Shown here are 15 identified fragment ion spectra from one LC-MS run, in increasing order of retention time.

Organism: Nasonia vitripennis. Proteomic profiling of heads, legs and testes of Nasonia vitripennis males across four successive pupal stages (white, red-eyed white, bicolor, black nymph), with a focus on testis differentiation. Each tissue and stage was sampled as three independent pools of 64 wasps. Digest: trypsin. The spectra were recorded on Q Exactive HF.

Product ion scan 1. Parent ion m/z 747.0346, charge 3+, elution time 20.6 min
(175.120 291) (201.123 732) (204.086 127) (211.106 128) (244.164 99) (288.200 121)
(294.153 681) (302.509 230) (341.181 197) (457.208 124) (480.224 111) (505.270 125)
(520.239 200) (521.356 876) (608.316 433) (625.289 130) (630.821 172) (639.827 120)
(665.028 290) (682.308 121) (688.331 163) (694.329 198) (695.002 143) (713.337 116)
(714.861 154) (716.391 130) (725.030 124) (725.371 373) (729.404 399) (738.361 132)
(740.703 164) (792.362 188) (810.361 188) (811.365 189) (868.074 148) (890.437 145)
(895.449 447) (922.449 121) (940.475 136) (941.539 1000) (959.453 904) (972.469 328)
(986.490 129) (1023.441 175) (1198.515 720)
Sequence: VGHTETGQPDKKPEIYYM(ox)K isolated at M+2
Match probability: 85%
Close rivals: anything else (confidence 15%)
Modified residues: oxidation on M18 | Backbone bonds with an ion: 10 of 18 | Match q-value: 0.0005 | Residues the ladder does not order: T4-T6, P9-D10, P13-Y16, M18-K19
Ion assignments: 294.153 b3, 341.181 internal PDK, 457.208 y3, 480.224 y7++, 608.316 y9++, 625.289 b6, 630.821 b12-H2O++, 639.827 b12++, 682.308 b7, 694.329 y17+++, 713.337 y18+++, 725.030 parent-CH4SO+++, 725.371 parent-CH4SO+++ isotope, 792.362 b8-H2O, 810.361 b8, 811.365 b8 isotope, 895.449 y7-CH4SO, 959.453 y7, 972.469 b17++

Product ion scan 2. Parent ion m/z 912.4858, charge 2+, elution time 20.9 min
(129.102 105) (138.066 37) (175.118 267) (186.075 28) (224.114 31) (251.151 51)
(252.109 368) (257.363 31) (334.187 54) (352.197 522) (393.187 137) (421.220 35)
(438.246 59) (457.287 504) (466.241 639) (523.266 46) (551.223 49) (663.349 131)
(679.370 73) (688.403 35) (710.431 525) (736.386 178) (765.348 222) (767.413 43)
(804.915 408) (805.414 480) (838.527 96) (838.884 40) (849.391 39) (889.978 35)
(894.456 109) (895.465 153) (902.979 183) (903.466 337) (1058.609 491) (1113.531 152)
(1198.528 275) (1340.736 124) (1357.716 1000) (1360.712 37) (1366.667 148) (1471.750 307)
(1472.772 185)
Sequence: TLHNPSDGYKPGVPGKR isolated at M+1
Match probability: 99%
Modified residues: none | Backbone bonds with an ion: 8 of 16 | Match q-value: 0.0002 | Residues the ladder does not order: T1-L2, P5-D7, G8-Y9, P11-V13, P14-K16
Ion assignments: 175.118 y1, 224.114 internal HN-CO, 251.151 internal LH, 252.109 internal HN, 334.187 b3-H2O, 352.197 b3, 438.246 a4, 457.287 y4, 466.241 b4, 679.370 y13++, 710.431 y7, 736.386 y14++, 765.348 b7, 804.915 y15++, 805.414 y15++ isotope, 838.527 y8, 902.979 parent-H2O++, 903.466 parent-NH3++, 1058.609 y10, 1113.531 b10, 1357.716 y13, 1366.667 b13, 1471.750 y14

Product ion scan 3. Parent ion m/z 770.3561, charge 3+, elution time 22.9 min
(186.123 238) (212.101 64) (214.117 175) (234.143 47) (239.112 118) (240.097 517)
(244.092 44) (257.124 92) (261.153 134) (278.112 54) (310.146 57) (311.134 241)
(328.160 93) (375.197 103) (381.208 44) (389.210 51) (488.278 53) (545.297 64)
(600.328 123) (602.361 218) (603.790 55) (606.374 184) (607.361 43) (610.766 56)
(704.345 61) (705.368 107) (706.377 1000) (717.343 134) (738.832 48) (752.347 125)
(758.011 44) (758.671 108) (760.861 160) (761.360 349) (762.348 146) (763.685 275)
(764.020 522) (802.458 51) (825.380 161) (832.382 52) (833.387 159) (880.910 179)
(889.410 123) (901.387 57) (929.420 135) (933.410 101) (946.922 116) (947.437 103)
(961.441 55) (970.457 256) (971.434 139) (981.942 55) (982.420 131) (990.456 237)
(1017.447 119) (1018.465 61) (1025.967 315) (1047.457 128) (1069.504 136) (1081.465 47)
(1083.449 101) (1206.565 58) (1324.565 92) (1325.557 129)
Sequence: QQASDQESNLHVHESELNNK isolated at M+2
Match probability: 98%
Modified residues: none | Backbone bonds with an ion: 15 of 19 | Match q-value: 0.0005 | Protein's organism: Nasonia vitripennis | Residues the ladder does not order: N9-L10, S15-E16, N19-K20
Ion assignments: 239.112 b2-H2O, 240.097 b2-NH3, 244.092 internal DQ, 257.124 b2, 261.153 y2, 310.146 b3-H2O, 311.134 b3-NH3, 328.160 b3, 375.197 y3, 488.278 y4, 603.790 y10++, 610.766 b11-H2O++, 704.345 y6, 717.343 y12++, 752.347 y13-NH3++, 760.861 y13++, 761.360 y13++ isotope, 763.685 parent-H2O+++, 764.020 parent-NH3+++, 825.380 y14++, 833.387 y7, 880.910 y15-NH3++, 889.410 y15++, 901.387 b16-H2O++, 946.922 y16++, 970.457 y8, 981.942 y17-NH3++, 990.456 y17++, 1017.447 y18-NH3++, 1025.967 y18++, 1069.504 y9, 1081.465 y19-NH3++, 1083.449 b10-H2O, 1206.565 y10

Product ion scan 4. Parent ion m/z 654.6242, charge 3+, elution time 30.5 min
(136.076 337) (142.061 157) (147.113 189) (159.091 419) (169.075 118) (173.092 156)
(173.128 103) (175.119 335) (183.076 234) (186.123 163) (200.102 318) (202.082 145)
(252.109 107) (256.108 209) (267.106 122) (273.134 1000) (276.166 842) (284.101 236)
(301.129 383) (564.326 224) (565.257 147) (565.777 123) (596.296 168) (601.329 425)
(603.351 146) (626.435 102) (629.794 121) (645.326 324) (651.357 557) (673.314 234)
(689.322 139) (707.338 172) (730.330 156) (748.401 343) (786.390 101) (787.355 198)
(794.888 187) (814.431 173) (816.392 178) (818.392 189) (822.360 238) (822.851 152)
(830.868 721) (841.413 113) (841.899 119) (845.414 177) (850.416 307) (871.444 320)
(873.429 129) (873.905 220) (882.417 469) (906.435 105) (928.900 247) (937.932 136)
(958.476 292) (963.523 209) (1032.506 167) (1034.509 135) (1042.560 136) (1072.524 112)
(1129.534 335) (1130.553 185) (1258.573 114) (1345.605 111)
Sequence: NWSNNSEGNSGYSGGFKR isolated at M+1
Match probability: 99%
Modified residues: none | Backbone bonds with an ion: 13 of 17 | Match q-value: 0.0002 | Protein's organism: Nasonia vitripennis | Residues the ladder does not order: N1-W2, G14-K17
Ion assignments: 136.076 Y immonium, 159.091 W immonium, 175.119 y1, 202.082 internal SN, 273.134 a2, 284.101 b2-NH3, 301.129 b2, 564.326 y5, 629.794 y12++, 651.357 y6, 673.314 y13++, 730.330 y14++, 787.355 y15++, 814.431 y7, 822.360 y16-NH3++, 830.868 y16++, 871.444 y8, 958.476 y9, 1072.524 y10, 1129.534 y11, 1258.573 y12, 1345.605 y13

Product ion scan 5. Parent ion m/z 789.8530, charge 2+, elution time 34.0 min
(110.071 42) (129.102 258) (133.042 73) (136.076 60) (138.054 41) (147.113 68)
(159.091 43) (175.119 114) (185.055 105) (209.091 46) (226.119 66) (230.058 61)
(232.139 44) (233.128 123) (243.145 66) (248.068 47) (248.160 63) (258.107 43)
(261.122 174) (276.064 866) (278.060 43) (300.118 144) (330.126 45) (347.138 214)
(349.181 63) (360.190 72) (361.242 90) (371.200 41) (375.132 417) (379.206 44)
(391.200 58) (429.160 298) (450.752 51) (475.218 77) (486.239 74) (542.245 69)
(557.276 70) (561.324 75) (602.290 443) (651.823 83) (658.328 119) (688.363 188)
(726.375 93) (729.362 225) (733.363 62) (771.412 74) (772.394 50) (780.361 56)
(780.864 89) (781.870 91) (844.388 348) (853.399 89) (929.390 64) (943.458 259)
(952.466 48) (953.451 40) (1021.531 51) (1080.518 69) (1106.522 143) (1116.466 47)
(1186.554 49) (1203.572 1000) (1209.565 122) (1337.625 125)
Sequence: C(cam)DVPYVDATAHSSR isolated at M+1
Match probability: 99%
Modified residues: carbamidomethylation on C1 | Backbone bonds with an ion: 11 of 13 | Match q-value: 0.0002 | Protein's organism: Nasonia vitripennis | Residues the ladder does not order: C1-D2
Ion assignments: 110.071 H immonium, 133.042 a1, 136.076 Y immonium, 175.119 y1, 233.128 internal PY-CO, 248.068 a2, 261.122 internal PY, 276.064 b2, 347.138 a3, 349.181 y3, 360.190 internal VPY, 375.132 b3, 475.218 internal DVPY, 486.239 y4, 557.276 y5, 602.290 y11++, 651.823 y12++, 658.328 y6, 729.362 y7, 844.388 y8, 943.458 y9, 1106.522 y10, 1186.554 y11-NH3, 1203.572 y11

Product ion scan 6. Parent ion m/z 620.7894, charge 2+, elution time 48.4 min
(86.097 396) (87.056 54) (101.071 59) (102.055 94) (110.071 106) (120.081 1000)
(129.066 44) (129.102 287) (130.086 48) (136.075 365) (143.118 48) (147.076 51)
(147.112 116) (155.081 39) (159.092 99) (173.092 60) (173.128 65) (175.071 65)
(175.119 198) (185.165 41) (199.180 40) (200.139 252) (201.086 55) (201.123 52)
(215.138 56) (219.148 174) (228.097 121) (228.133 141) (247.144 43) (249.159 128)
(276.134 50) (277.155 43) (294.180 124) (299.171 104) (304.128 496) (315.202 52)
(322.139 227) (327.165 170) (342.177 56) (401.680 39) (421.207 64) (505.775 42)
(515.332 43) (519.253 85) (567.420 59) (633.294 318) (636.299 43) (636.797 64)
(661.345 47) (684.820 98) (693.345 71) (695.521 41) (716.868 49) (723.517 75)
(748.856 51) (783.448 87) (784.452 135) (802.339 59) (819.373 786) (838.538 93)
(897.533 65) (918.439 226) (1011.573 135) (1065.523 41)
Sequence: SSFVWNTNER isolated at M+1
Match probability: 99%
Modified residues: none | Backbone bonds with an ion: 6 of 9 | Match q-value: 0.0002 | Protein's organism: Nasonia vitripennis | Residues the ladder does not order: T7-E9
Ion assignments: 87.056 N immonium, 102.055 E immonium, 120.081 F immonium, 147.076 a2, 159.092 W immonium, 175.071 b2, 175.119 y1, 219.148 internal FV-CO, 247.144 internal FV, 304.128 b3-H2O, 322.139 b3, 401.680 y6-NH3++, 421.207 b4, 519.253 y4, 633.294 y5, 802.339 y6-NH3, 819.373 y6, 918.439 y7

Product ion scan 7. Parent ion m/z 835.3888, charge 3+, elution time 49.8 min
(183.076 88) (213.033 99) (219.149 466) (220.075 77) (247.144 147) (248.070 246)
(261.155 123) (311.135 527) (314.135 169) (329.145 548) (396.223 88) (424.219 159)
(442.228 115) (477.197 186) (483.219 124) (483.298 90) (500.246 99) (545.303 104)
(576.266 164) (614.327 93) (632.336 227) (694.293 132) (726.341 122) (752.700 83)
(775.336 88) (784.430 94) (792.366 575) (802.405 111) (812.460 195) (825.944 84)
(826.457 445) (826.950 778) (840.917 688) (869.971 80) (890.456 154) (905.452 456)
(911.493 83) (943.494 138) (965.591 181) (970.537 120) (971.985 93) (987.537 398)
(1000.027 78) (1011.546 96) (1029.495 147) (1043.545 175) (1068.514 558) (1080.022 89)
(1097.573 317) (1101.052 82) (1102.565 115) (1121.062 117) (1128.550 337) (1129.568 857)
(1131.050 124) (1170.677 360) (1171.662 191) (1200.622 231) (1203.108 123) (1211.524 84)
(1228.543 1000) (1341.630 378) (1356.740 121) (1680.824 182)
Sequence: SC(cam)PTDYVPIC(cam)AHDPANASFKPR isolated at M+1
Match probability: 90%
Modified residues: carbamidomethylation on C2 and carbamidomethylation on C10 | Backbone bonds with an ion: 8 of 21 | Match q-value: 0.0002 | Protein's organism: Nasonia vitripennis | Residues the ladder does not order: S1-C2, P8-H12, P14-R22
Ion assignments: 220.075 a2, 248.070 b2, 752.700 y20+++, 840.917 y15++, 890.456 y16++, 971.985 y17++, 987.537 y9, 1029.495 y18++, 1080.022 y19++, 1102.565 y10, 1128.550 y20++, 1680.824 y15

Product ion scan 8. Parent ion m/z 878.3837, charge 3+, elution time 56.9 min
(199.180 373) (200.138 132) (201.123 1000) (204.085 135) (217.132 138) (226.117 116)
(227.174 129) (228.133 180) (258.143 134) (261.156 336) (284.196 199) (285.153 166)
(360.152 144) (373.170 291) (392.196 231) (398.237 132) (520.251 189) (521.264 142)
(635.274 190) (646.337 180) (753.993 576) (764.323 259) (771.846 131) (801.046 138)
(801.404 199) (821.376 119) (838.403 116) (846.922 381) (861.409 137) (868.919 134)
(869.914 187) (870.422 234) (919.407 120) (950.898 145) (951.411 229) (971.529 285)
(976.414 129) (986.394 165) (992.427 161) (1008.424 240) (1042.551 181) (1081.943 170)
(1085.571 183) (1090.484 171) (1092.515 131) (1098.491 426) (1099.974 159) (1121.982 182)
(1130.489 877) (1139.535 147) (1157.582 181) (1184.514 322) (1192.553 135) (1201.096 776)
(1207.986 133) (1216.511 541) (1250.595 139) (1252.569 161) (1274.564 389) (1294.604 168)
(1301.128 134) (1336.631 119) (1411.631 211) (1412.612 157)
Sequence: TVGDPFDM(ox)NVEHGPQIDEDQMNK isolated at M+1
Match probability: 99%
Modified residues: oxidation on M8 | Backbone bonds with an ion: 14 of 22 | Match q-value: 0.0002 | Protein's organism: Nasonia vitripennis | Residues the ladder does not order: T1-V2, M8-E11, G13-Q15, I16-D17, N22-K23
Ion assignments: 201.123 b2, 258.143 b3, 261.156 y2, 360.152 internal DPF, 373.170 b4, 392.196 y3, 520.251 y4, 635.274 y5, 764.323 y6, 950.898 y16++, 992.427 y8, 1008.424 y17++, 1081.943 y18++, 1098.491 y19-CH4SO++, 1121.982 y19-NH3++, 1130.489 y19++, 1184.514 y21-CH4SO++, 1207.986 y21-NH3++, 1216.511 y21++, 1274.564 y11, 1411.631 y12

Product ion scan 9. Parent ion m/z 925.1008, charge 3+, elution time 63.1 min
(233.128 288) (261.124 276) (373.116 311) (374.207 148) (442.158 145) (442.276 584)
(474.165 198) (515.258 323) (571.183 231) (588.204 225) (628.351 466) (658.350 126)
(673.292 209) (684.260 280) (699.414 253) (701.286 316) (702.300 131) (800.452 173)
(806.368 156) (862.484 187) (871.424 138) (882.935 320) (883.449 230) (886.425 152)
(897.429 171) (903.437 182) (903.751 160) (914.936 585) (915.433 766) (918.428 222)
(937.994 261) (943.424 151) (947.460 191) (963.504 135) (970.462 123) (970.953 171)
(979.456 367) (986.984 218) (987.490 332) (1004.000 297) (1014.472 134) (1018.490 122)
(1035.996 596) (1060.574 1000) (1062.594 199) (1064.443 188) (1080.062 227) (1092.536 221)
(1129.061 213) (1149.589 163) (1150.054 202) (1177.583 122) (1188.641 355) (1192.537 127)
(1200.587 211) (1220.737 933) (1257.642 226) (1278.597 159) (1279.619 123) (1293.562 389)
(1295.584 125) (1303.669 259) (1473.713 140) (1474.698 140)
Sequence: C(cam)PDTNILEGPM(ox)SHDQPTYASVPGIR isolated at M+2
Match probability: 95%
Modified residues: carbamidomethylation on C1 and oxidation on M11 | Backbone bonds with an ion: 13 of 24 | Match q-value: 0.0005 | Protein's organism: Nasonia vitripennis | Residues the ladder does not order: C1-D3, P10-H13, P16-T17, A19-V21, P22-R25
Ion assignments: 373.116 b3, 442.276 y4, 474.165 b4, 571.183 b5-NH3, 588.204 b5, 673.292 a6, 684.260 b6-NH3, 699.414 y7, 701.286 b6, 862.484 y8, 882.935 y17-CH4SO++, 886.425 y16++, 914.936 y17++, 915.433 y17++ isotope, 918.428 parent-H2O+++, 943.424 b8, 947.460 y18-CH4SO++, 970.462 y18-H2O++, 970.953 y18-NH3++, 979.456 y18++, 1004.000 y19-CH4SO++, 1035.996 y19++, 1060.574 y10, 1092.536 y20++, 1188.641 y11, 1303.669 y12

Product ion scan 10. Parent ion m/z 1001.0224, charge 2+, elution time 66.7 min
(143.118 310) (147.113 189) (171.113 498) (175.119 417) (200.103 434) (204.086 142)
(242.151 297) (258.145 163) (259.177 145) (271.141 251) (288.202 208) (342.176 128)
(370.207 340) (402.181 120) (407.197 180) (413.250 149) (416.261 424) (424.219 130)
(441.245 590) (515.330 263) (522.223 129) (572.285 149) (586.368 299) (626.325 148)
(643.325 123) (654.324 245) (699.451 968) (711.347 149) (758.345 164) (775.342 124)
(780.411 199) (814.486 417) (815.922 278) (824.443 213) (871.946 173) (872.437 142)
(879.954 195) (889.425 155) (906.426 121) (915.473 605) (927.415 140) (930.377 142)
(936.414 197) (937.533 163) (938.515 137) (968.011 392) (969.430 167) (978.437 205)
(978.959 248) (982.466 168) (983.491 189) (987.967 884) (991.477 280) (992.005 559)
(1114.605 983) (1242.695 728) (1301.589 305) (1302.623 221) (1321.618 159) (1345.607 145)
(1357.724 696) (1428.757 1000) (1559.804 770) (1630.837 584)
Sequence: AVAQAMADKNWDLAVQLR isolated at M+1
Match probability: 99%
Modified residues: none | Backbone bonds with an ion: 15 of 17 | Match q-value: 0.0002 | Protein's organism: Nasonia vitripennis | Residues the ladder does not order: A1-V2, N10-W11
Ion assignments: 143.118 a2, 171.113 b2, 175.119 y1, 200.103 internal AQ, 242.151 b3, 271.141 internal AQA, 288.202 y2, 370.207 b4, 402.181 internal AQAM, 413.250 a5, 416.261 y3, 424.219 b5-NH3, 441.245 b5, 515.330 y4, 572.285 b6, 586.368 y5, 643.325 b7, 699.451 y6, 758.345 b8, 780.411 y13++, 814.486 y7, 815.922 y14++, 879.954 y15++, 915.473 y16++, 982.466 b10-H2O, 992.005 parent-NH3++, 1114.605 y9, 1242.695 y10, 1301.589 b12, 1357.724 y11, 1428.757 y12, 1559.804 y13, 1630.837 y14

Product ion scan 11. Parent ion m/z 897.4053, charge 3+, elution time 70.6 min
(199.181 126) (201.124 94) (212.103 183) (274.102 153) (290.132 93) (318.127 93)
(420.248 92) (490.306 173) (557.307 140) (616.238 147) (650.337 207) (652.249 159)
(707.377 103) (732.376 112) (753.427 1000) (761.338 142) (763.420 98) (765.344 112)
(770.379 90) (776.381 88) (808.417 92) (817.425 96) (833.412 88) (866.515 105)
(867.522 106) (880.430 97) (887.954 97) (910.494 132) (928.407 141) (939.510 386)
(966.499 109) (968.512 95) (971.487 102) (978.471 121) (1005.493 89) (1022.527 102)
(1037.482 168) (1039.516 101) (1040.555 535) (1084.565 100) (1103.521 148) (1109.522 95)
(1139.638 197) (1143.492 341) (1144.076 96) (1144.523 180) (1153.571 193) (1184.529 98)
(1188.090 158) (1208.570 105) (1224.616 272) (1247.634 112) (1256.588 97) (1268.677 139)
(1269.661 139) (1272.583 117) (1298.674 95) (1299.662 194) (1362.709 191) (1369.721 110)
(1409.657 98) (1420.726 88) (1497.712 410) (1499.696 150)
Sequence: TGDPNMGDDGSSWTEVTWPVHTATK isolated at M+1
Match probability: 90%
Modified residues: none | Backbone bonds with an ion: 10 of 24 | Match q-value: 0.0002 | Protein's organism: Nasonia vitripennis | Residues the ladder does not order: T1-D3, P4-M6, G7-W13, P19-V20, T22-K25
Ion assignments: 274.102 b3, 420.248 y4, 557.307 y5, 616.238 b6, 753.427 y7, 939.510 y8, 1037.482 y19++, 1040.555 y9, 1139.638 y10, 1208.570 y22++, 1268.677 y11, 1369.721 y12

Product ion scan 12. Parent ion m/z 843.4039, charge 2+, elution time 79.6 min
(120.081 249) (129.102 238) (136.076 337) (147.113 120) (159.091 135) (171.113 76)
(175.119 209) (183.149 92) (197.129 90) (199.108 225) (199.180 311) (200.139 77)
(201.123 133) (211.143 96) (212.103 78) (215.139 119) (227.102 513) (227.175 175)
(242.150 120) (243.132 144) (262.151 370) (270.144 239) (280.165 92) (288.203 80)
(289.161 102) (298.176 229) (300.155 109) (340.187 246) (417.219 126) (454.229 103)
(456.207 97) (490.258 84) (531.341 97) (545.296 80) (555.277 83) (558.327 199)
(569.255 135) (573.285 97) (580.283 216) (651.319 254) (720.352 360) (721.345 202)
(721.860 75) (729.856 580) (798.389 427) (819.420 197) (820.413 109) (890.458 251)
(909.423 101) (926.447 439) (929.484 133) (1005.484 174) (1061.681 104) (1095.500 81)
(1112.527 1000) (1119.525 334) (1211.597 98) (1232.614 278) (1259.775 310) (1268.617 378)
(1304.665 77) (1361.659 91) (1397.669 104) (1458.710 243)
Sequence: SSLEGVWQFAYQNR isolated at M+1
Match probability: 98%
Modified residues: none | Backbone bonds with an ion: 10 of 13 | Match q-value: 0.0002 | Protein's organism: Nasonia vitripennis | Residues the ladder does not order: S1-L3, E4-G5
Ion assignments: 120.081 F immonium, 136.076 Y immonium, 159.091 W immonium, 175.119 y1, 270.144 b3-H2O, 289.161 y2, 300.155 internal LEG, 417.219 y3, 456.207 b5-H2O, 545.296 a6, 555.277 b6-H2O, 573.285 b6, 580.283 y4, 651.319 y5, 798.389 y6, 909.423 y7-NH3, 926.447 y7, 1095.500 y8-NH3, 1112.527 y8, 1211.597 y9, 1397.669 y11

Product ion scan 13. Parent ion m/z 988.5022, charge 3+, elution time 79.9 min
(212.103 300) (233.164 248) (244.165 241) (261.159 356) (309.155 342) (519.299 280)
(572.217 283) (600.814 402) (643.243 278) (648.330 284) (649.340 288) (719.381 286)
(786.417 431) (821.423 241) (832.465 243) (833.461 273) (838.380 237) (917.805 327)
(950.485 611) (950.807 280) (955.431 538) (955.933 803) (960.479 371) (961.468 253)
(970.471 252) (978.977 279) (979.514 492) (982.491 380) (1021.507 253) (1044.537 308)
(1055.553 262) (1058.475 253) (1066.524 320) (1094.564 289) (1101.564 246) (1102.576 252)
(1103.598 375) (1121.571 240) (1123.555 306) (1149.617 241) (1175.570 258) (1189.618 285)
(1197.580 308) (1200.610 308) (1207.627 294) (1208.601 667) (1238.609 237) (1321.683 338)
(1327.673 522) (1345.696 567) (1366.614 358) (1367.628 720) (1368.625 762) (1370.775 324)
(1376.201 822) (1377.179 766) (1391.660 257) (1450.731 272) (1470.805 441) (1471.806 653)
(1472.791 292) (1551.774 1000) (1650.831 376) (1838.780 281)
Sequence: NPPPALKNPDMHVTELNDFIAEC(cam)LVK isolated at M+1
Match probability: 99%
Modified residues: carbamidomethylation on C23 | Backbone bonds with an ion: 15 of 25 | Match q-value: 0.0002 | Residues the ladder does not order: N1-P2, P4-N8, P9-D10, F19-I20, C23-K26
Ion assignments: 212.103 b2, 309.155 b3, 519.299 y4, 648.330 y5, 719.381 y6, 832.465 b8, 917.805 y24+++, 979.514 y8, 982.491 parent-NH3+++, 1044.537 b10, 1094.564 y9, 1175.570 b11, 1208.601 y10, 1321.683 y11, 1327.673 y23++, 1376.201 y24++, 1450.731 y12, 1551.774 y13, 1650.831 y14

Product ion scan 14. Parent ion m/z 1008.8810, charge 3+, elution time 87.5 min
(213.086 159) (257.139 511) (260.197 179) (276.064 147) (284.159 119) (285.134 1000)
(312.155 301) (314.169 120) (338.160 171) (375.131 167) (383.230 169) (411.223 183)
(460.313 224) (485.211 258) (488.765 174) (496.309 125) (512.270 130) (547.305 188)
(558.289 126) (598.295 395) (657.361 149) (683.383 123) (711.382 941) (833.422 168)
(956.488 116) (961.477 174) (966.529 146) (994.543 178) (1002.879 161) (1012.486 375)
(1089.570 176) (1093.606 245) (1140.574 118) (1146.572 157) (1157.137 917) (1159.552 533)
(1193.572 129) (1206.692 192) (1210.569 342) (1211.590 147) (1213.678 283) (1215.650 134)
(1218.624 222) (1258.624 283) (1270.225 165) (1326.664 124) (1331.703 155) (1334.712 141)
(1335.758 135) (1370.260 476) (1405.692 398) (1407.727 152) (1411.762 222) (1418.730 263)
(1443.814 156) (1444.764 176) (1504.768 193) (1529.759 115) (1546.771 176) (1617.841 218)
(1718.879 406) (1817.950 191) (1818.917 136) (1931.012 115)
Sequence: HFAELLPSVVLVTAQSIEKQEEDSLLK isolated at M+1
Match probability: 99%
Modified residues: none | Backbone bonds with an ion: 20 of 26 | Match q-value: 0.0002 | Protein's organism: Nasonia vitripennis | Residues the ladder does not order: P7-V9, E21-D23, S24-L25, L26-K27
Ion assignments: 257.139 a2, 260.197 y2, 284.159 internal PSV, 285.134 b2, 314.169 internal AEL, 338.160 b3-H2O, 383.230 internal PSVV, 460.313 y4, 485.211 b4, 488.765 b9-H2O++, 496.309 internal PSVVL, 547.305 b10++, 598.295 b5, 657.361 y11-H2O++, 683.383 a6, 711.382 b6, 833.422 y7, 961.477 y8, 994.543 b9, 1002.879 parent-NH3+++, 1089.570 y9, 1093.606 b10, 1157.137 y21++, 1206.692 b11, 1213.678 y22++, 1218.624 y10, 1270.225 y23++, 1331.703 y11, 1334.712 y24++, 1370.260 y25++, 1418.730 y12, 1443.814 y26++, 1529.759 y13-NH3, 1546.771 y13, 1617.841 y14, 1718.879 y15, 1817.950 y16, 1931.012 y17

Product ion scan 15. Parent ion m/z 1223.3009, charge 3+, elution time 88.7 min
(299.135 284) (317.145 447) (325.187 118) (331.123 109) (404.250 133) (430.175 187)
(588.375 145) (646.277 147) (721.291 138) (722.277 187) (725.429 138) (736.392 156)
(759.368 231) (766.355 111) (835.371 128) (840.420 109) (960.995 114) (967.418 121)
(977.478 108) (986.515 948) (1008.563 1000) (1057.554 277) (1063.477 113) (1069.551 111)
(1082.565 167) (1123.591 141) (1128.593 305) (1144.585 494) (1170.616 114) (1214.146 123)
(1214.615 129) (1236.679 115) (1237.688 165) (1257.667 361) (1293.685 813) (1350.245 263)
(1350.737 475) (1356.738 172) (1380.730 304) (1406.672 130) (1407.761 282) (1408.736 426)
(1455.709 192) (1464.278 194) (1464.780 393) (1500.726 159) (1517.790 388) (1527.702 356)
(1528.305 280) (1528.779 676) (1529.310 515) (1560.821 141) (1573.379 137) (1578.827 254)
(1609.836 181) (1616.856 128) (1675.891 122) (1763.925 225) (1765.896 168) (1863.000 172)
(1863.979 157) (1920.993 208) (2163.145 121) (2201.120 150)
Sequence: TNTMYGALDLPNIVSNVVFVHGSIDPWHALGVTK isolated at M+2
Match probability: 99%
Modified residues: none | Backbone bonds with an ion: 19 of 33 | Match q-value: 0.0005 | Protein's organism: Nasonia vitripennis | Residues the ladder does not order: T1-T3, G6-A7, P11-V14, S15-V17, G22-S23, P26-W27, A29-L30, G31-K34
Ion assignments: 299.135 b3-H2O, 317.145 b3, 325.187 internal LPN, 404.250 y4, 430.175 b4-H2O, 588.375 y6, 721.291 b7-H2O, 722.277 b7-NH3, 725.429 y7, 835.371 b8-NH3, 967.418 b9, 1008.563 y9, 1063.477 b10-NH3, 1123.591 y10, 1236.679 y11, 1237.688 y11 isotope, 1293.685 y24++, 1350.245 y25++, 1350.737 y25++ isotope, 1380.730 y13, 1407.761 y26++, 1464.278 y27++, 1464.780 y27++ isotope, 1517.790 y14, 1528.305 y29++, 1609.836 y30++, 1616.856 y15, 1763.925 y16, 1863.000 y17, 2163.145 y20